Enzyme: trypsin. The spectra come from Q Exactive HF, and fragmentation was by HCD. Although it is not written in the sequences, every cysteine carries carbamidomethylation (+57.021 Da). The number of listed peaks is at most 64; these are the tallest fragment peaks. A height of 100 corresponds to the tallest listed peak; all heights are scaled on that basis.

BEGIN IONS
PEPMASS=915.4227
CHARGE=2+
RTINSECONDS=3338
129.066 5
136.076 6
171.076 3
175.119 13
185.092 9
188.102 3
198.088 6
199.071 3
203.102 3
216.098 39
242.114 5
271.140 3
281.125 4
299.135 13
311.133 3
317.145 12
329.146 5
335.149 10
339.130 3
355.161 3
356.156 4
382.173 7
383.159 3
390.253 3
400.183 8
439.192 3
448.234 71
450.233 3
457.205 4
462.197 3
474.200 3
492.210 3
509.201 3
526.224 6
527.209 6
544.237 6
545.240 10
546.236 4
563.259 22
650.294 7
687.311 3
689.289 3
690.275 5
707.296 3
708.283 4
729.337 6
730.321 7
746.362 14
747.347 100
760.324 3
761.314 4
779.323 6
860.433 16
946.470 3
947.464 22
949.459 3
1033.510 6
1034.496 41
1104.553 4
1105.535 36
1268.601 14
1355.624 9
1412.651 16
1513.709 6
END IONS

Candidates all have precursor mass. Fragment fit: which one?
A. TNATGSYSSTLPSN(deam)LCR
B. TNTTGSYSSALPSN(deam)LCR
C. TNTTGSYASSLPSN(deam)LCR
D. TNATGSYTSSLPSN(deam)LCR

Answer: C
Matching the b and y ions to the spectrum gives 8 for A, 14 for B, 16 for C and 10 for D.

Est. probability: 99%
Fragment ions: 136.076 Y immonium | 175.119 y1 | 185.092 internal-PS | 188.102 a2 | 198.088 b2-H2O | 199.071 b2-NH3 | 203.102 internal-TT | 216.098 b2 | 299.135 b3-H2O | 317.145 b3 | 335.149 y2 | 400.183 b4-H2O | 448.234 y3 | 457.205 b5-H2O | 544.237 b6-H2O | 546.236 y4-NH3 | 563.259 y4 | 650.294 y5 | 707.296 b7-H2O | 708.283 b7-NH3 | 729.337 y6-H2O | 730.321 y6-NH3 | 747.347 y6 | 779.323 b8-NH3 | 860.433 y7 | 947.464 y8 | 1034.496 y9 | 1105.535 y10 | 1268.601 y11 | 1355.624 y12 | 1412.651 y13 | 1513.709 y14